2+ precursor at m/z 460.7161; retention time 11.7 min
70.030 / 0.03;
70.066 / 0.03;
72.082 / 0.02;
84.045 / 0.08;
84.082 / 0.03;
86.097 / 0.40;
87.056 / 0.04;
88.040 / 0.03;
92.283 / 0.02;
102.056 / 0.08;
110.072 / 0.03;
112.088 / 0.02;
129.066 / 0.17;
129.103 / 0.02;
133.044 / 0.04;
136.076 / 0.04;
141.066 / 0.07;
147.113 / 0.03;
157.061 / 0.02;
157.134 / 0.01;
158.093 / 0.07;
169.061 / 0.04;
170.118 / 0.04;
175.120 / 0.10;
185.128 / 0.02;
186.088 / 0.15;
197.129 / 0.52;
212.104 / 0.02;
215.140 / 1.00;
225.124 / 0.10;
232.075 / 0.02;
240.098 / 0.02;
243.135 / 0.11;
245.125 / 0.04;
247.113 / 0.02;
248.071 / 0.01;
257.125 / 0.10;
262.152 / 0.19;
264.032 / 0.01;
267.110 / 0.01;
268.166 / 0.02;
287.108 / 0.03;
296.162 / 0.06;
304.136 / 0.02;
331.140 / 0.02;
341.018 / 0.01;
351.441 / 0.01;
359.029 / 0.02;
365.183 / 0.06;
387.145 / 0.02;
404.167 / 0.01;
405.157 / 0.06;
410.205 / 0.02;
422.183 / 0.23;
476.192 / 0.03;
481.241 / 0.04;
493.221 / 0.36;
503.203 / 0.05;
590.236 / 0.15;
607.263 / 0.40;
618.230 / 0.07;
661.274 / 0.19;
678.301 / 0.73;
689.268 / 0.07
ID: EIANAC[Carbamidomethyl]SR (99%)
Modified residues: carbamidomethylation on C6 | Formula: C35H61N13O14S | Calculated monoisotopic mass: 919.4182 Da | Precursor error: -0.6 ppm | Share of listed intensity explained: 76% | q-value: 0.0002 | Order not fixed by the main ion series: E1-I2
Explained peaks:
70.030 / 0.03 = unknown;
70.066 / 0.03 = unknown;
72.082 / 0.02 = unknown;
84.045 / 0.08 = imm E-H2O;
84.082 / 0.03 = unknown;
86.097 / 0.40 = imm L/I;
87.056 / 0.04 = imm N;
88.040 / 0.03 = unknown;
92.283 / 0.02 = unknown;
102.056 / 0.08 = a1;
110.072 / 0.03 = unknown;
112.088 / 0.02 = imm R-NH3;
129.066 / 0.17 = unknown;
129.103 / 0.02 = unknown;
133.044 / 0.04 = imm C(cam);
136.076 / 0.04 = unknown;
141.066 / 0.07 = unknown;
147.113 / 0.03 = unknown;
157.061 / 0.02 = unknown;
157.134 / 0.01 = int IA-CO;
158.093 / 0.07 = y1-NH3;
169.061 / 0.04 = unknown;
170.118 / 0.04 = unknown;
175.120 / 0.10 = y1;
185.128 / 0.02 = int IA;
186.088 / 0.15 = int AN;
197.129 / 0.52 = unknown;
212.104 / 0.02 = unknown;
215.140 / 1.00 = a2;
225.124 / 0.10 = b2-H2O;
232.075 / 0.02 = int AC[Carbamidomethyl];
240.098 / 0.02 = unknown;
243.135 / 0.11 = b2;
245.125 / 0.04 = y2-NH3;
247.113 / 0.02 = y4²⁺;
248.071 / 0.01 = int C[Carbamidomethyl]S;
257.125 / 0.10 = int ANA;
262.152 / 0.19 = y2;
264.032 / 0.01 = unknown;
267.110 / 0.01 = unknown;
268.166 / 0.02 = unknown;
287.108 / 0.03 = unknown;
296.162 / 0.06 = b3-H2O;
304.136 / 0.02 = y5²⁺;
331.140 / 0.02 = y6-NH3²⁺;
341.018 / 0.01 = unknown;
351.441 / 0.01 = unknown;
359.029 / 0.02 = unknown;
365.183 / 0.06 = unknown;
387.145 / 0.02 = unknown;
404.167 / 0.01 = unknown;
405.157 / 0.06 = y3-NH3;
410.205 / 0.02 = b4-H2O;
422.183 / 0.23 = y3;
476.192 / 0.03 = y4-NH3;
481.241 / 0.04 = b5-H2O;
493.221 / 0.36 = y4;
503.203 / 0.05 = unknown;
590.236 / 0.15 = y5-NH3;
607.263 / 0.40 = y5;
618.230 / 0.07 = unknown;
661.274 / 0.19 = y6-NH3;
678.301 / 0.73 = y6;
689.268 / 0.07 = unknown

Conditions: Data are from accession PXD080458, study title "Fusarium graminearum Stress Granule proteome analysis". Source species: Fusarium graminearum. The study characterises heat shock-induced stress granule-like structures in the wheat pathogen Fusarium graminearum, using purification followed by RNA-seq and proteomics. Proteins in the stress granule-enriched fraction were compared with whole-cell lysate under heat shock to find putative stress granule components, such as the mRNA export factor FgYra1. Sample conditions: extract: stress granule-enriched fraction. Protein cleavage by trypsin. MS/MS acquired on Q Exactive.